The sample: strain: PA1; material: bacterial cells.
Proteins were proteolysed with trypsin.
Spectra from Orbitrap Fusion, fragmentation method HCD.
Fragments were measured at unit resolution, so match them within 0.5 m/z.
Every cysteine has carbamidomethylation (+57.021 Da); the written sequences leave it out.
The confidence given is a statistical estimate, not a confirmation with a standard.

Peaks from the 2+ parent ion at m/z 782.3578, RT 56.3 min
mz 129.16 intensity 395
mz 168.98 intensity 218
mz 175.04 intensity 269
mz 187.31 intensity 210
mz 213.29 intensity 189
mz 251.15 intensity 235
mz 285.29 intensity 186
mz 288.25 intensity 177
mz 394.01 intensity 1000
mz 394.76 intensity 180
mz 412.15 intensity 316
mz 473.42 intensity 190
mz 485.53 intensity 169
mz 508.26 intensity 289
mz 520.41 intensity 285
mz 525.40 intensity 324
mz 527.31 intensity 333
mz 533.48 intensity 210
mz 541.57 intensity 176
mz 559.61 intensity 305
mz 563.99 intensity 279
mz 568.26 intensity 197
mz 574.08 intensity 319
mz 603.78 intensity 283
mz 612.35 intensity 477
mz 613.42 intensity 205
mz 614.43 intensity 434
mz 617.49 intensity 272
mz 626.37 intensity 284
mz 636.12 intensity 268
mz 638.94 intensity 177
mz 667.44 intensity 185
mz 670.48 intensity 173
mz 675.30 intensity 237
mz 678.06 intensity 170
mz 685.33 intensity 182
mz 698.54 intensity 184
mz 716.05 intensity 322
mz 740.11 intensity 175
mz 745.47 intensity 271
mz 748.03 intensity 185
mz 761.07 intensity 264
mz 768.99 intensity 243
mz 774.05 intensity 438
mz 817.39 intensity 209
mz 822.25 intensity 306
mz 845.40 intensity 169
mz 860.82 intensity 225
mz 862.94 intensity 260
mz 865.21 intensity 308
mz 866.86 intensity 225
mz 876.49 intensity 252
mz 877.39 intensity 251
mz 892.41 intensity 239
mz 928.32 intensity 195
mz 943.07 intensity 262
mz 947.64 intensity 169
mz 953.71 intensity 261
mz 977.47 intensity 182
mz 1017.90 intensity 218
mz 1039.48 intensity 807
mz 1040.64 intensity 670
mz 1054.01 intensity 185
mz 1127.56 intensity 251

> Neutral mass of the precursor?
1562.701 Da = 2 × (m/z − 1.00728).

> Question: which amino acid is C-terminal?
R, arginine.

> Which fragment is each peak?
175.04 y1 +R | 527.31 y5 | 614.43 y6 +S | 745.47 y7 +M | 876.49 y8 +M | 1039.48 y9 +Y | 520.41 y9²⁺ | 412.15 b4 | 525.40 b5 +I | 285.29 y3-H2O | 508.26 b5-NH3 | 670.48 b6-H2O | 1040.64 y9 M+1

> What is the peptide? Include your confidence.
{"[-17.0265]-QVNSIYMMSHSGAR": "almost certain"}

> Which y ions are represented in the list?
y1, y5, y6, y7, y8 and y9.

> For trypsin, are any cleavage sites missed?
No, none.